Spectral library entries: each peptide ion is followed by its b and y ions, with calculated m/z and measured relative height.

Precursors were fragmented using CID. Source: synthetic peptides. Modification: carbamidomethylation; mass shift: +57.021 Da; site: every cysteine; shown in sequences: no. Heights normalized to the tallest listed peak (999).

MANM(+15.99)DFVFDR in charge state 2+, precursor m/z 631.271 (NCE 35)
203.085;52 [b2]
290.146;200 [y2]
317.128;94 [b3]
342.179;5 [y5++]
399.693;4 [y6++]
437.214;999 [y3]
464.163;131 [b4]
473.210;68 [y7++]
530.232;962 [y8++]
536.283;578 [y4]
565.750;356 [y9++]
579.190;213 [b5]
683.351;453 [y5]
726.259;131 [b6]
798.378;662 [y6]
825.327;234 [b7]
945.413;241 [y7]
972.395;78 [b8]
1059.456;341 [y8]
1087.422;90 [b9]
1130.494;116 [y9]

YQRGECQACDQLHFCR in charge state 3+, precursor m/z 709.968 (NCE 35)
253.130;4 [b4++]
292.129;22 [b2]
310.142;282 [y4++]
335.150;198 [y2]
366.684;32 [y5++]
397.666;50 [b6++]
430.713;96 [y6++]
448.230;93 [b3]
482.218;717 [y3]
488.227;134 [y7++]
497.214;112 [b8++]
505.252;23 [b4]
568.242;150 [y8++]
577.229;66 [b9++]
603.761;154 [y9++]
619.277;999 [y4]
634.294;311 [b5]
634.743;311 [b10++]
667.790;68 [y10++]
698.772;494 [b11++]
732.361;318 [y5]
747.805;173 [y11++]
755.314;96 [b12++]
794.325;80 [b6]
812.327;31 [y12++]
823.844;500 [b13++]
840.837;109 [y13++]
860.420;197 [y6]
897.378;271 [b14++]
918.888;40 [y14++]
922.384;163 [b7]
975.447;209 [y7]
977.393;236 [b15++]
982.917;26 [y15++]
993.421;255 [b8]
1135.477;198 [y8]
1153.451;41 [b9]
1206.514;41 [y9]
1268.478;252 [b10]
1396.537;60 [b11]
1494.604;6 [y11]
1509.621;153 [b12]

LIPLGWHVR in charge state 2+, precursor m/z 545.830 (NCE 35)
175.119;5 [y1]
227.175;21 [b2]
274.187;4 [y2]
299.166;1 [y4++]
324.228;2 [b3]
327.677;2 [y5++]
384.219;6 [y6++]
409.240;3 [b7++]
411.246;10 [y3]
432.746;999 [y7++]
437.312;4 [b4]
489.288;13 [y8++]
494.334;7 [b5]
597.326;9 [y4]
654.347;44 [y5]
680.413;3 [b6]
767.431;8 [y6]
817.472;3 [b7]
864.484;128 [y7]
916.540;5 [b8]
977.568;3 [y8]

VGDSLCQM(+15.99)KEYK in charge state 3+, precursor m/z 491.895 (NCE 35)
147.113;3 [y1]
157.097;32 [b2]
272.124;20 [b3]
284.160;1 [y4++]
310.176;99 [y2]
359.156;9 [b4]
421.707;6 [y6++]
439.219;6 [y3]
472.240;13 [b5]
501.723;25 [y7++]
518.234;1 [b9++]
558.265;36 [y8++]
567.314;4 [y4]
582.755;88 [b10++]
601.781;80 [y9++]
632.271;2 [b6]
659.294;493 [y10++]
664.286;6 [b11++]
687.805;999 [y11++]
714.349;2 [y5]
760.329;2 [b7]
842.408;2 [y6]
907.365;1 [b8]
1002.438;2 [y7]

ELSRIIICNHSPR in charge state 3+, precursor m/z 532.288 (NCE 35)
175.119;286 [y1]
243.134;45 [b2]
248.635;182 [y4++]
272.172;294 [y2]
300.179;64 [b5++]
305.656;87 [y5++]
330.166;136 [b3]
359.204;688 [y3]
385.672;348 [y6++]
413.263;123 [b7++]
442.214;395 [y7++]
486.267;264 [b4]
493.279;149 [b8++]
496.263;999 [y4]
498.756;322 [y8++]
550.300;88 [b9++]
555.298;108 [y9++]
599.351;131 [b5]
610.306;687 [y5]
618.830;260 [b10++]
633.348;108 [y10++]
662.346;210 [b11++]
676.864;476 [y11++]
710.872;118 [b12++]
712.435;305 [b6]
733.406;196 [y12++]
770.336;481 [y6]
825.519;242 [b7]
883.420;167 [y7]
985.550;89 [b8]
996.504;11 [y8]
1099.593;117 [b9]

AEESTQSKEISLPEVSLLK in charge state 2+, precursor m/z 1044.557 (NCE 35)
330.130;13 [b3]
373.281;27 [y3]
417.162;14 [b4]
460.313;99 [y4]
493.300;3 [y9++]
518.209;18 [b5]
552.264;8 [b10++]
559.381;117 [y5]
595.780;19 [b11++]
614.363;8 [y11++]
646.268;66 [b6]
652.322;14 [b12++]
678.411;15 [y12++]
688.424;30 [y6]
700.849;10 [b13++]
733.300;62 [b7]
765.370;15 [b14++]
785.477;999 [y7]
814.904;31 [b15++]
836.480;84 [y15++]
858.420;29 [b16++]
861.395;97 [b8]
879.996;332 [y16++]
898.561;243 [y8]
914.962;30 [b17++]
971.504;49 [b18++]
985.593;644 [y9]
990.437;277 [b9]
1009.039;70 [y18++]
1098.677;346 [y10]
1103.521;417 [b10]
1190.554;143 [b11]
1227.719;478 [y11]
1303.638;624 [b12]
1355.814;210 [y12]
1400.690;8 [b13]
1442.846;253 [y13]
1529.733;80 [b14]
1570.905;53 [y14]
1628.801;107 [b15]
1671.953;15 [y15]
1715.833;38 [b16]
1758.985;11 [y16]
1828.917;40 [b17]
1888.027;5 [y17]
1942.002;21 [b18]

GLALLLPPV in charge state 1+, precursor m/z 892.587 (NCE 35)
312.192;513 [y3]
355.234;35 [b4]
425.276;75 [y4]
468.318;262 [b5]
538.360;8 [y5]
581.402;999 [b6]
651.444;15 [y6]
678.455;72 [b7]
722.481;4 [y7]
775.508;131 [b8]

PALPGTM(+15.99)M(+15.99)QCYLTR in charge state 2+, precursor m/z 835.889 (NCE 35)
276.167;7 [y2]
282.181;18 [b3]
379.234;4 [b4]
389.251;9 [y3]
436.255;3 [b5]
494.223;3 [y7++]
537.303;5 [b6]
552.314;12 [y4]
567.741;2 [y8++]
618.265;6 [y9++]
646.775;4 [y10++]
684.339;7 [b7]
695.302;999 [y11++]
712.345;13 [y5]
751.844;227 [y12++]
787.362;2 [y13++]
840.403;3 [y6]
959.432;3 [b9]
987.439;17 [y7]
1119.463;4 [b10]
1134.474;18 [y8]
1235.522;6 [y9]
1282.526;7 [b11]
1292.543;18 [y10]
1389.596;106 [y11]
1395.611;9 [b12]
1496.658;5 [b13]
1502.680;6 [y12]